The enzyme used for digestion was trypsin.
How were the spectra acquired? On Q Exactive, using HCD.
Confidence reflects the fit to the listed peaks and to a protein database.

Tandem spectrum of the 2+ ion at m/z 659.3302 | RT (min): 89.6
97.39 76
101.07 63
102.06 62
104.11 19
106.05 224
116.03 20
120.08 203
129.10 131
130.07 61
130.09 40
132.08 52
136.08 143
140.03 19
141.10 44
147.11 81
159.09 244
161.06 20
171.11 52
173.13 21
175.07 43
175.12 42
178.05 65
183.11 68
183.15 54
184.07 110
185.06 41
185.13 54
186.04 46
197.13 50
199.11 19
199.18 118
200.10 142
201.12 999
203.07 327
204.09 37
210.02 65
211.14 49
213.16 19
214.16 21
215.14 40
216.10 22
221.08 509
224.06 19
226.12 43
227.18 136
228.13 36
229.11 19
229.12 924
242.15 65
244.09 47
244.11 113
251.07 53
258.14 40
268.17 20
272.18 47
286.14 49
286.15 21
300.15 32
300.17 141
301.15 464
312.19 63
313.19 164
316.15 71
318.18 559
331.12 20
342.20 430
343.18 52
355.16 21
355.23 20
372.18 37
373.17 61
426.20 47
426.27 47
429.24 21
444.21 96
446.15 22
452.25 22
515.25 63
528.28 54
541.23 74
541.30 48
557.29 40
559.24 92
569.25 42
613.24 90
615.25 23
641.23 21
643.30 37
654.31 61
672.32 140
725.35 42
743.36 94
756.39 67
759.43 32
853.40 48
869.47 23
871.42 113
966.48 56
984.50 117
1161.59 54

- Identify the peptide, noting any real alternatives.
  DIGSDALAQLLDS, 90%; alternatively DIGSADLAQLLDS, 10%
The order of two neighbouring residues is in doubt.

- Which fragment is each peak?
  Q immonium = 101.07 | y(1) = 106.05 | int(IG) = 171.11 | int(AL) = 185.13 | int(LL-CO) = 199.18 | int(AQ) = 200.10 | a(2) = 201.12 | y(2)-H2O = 203.07 | int(QL-CO) = 214.16 | y(2) = 221.08 | int(LL) = 227.18 | b(2) = 229.12 | int(QL) = 242.15 | a(3) = 258.14 | b(3) = 286.14 | int(DAL) = 300.15 | int(LAQ) = 313.19 | y(3)-H2O = 316.15 | int(GSDA) = 331.12 | int(LLD) = 342.20 | b(4)-H2O = 355.16 | int(QLL) = 355.23 | b(4) = 373.17 | int(LAQL) = 426.27 | y(4)-H2O = 429.24 | b(6)-H2O = 541.23 | y(5)-H2O = 557.29 | b(6) = 559.24 | b(7)-H2O = 654.31 | b(7) = 672.32 | b(8)-H2O = 725.35 | b(8) = 743.36 | y(7) = 759.43 | b(9)-H2O = 853.40 | b(9) = 871.42 | b(10)-H2O = 966.48 | b(10) = 984.50

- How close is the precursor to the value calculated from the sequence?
  m/z calculated: 659.3303. Resulting error: -0.1 ppm.

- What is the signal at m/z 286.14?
  The peak at m/z 286.14 is the ion b(3), which here means the first 3 residues (DIG), charge 1+.